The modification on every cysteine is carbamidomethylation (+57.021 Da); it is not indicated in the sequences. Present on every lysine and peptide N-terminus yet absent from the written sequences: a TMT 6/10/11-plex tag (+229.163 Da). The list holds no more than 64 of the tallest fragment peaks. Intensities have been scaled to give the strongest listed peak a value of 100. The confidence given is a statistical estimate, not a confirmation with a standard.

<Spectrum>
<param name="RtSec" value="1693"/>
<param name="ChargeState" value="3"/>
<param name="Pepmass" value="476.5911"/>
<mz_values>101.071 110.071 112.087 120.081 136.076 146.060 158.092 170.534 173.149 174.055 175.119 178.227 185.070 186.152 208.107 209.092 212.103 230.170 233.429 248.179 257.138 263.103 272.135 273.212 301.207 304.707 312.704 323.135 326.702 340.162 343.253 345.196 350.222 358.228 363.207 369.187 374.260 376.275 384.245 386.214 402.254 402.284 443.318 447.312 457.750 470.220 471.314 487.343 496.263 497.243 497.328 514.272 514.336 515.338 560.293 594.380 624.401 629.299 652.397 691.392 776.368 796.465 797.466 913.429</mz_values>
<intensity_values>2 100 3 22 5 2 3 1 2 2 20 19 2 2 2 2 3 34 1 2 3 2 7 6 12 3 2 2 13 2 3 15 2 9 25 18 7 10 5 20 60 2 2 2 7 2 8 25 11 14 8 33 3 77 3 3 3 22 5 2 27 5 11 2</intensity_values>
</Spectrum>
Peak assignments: 175.119 is y1 +R; 386.214 is y3 +PN; 514.272 is y4 +Q; 629.299 is y5 +D; 776.368 is y6 +F; 913.429 is y7 +H; 301.207 is b1 +A; 402.254 is b2 +T; 515.338 is b3 +L; 652.397 is b4 +H; 326.702 is b4(2+); 457.750 is b6(2+) +FD; 158.092 is y1-NH3; 272.135 is y2-NH3; 369.187 is y3-NH3; 496.263 is y4-H2O; 497.243 is y4-NH3; 384.245 is b2-H2O; 497.328 is b3-H2O; 273.212 is a1; 374.260 is a2; 487.343 is a3; 624.401 is a4; 212.103 is int PN; 263.103 is int FD; 340.162 is int QPN; 101.071 is Q immonium; 110.071 is H immonium; 112.087 is R-NH3 immonium; 120.081 is F immonium; 230.170 is intact tag
Possible sequences:
* ATLHFDQPNR - secure
Mods: only the fixed ones
Calculated monoisotopic mass: 1426.7520 Da
Precursor error: -0.4 ppm
Bonds covered: 8 of 9
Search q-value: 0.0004
Source protein: RAB11-binding protein RELCH (Relch, A0A8I5ZRA1)
Residues: 476-485
Species: Rattus norvegicus
Precursor neutral mass: 1426.751 Da
Order taken from the database: P8-N9

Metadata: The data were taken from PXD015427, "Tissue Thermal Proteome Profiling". Organism: Rattus norvegicus. Proteolytic enzyme: trypsin. Recorded with HCD fragmentation (instrument: Q Exactive).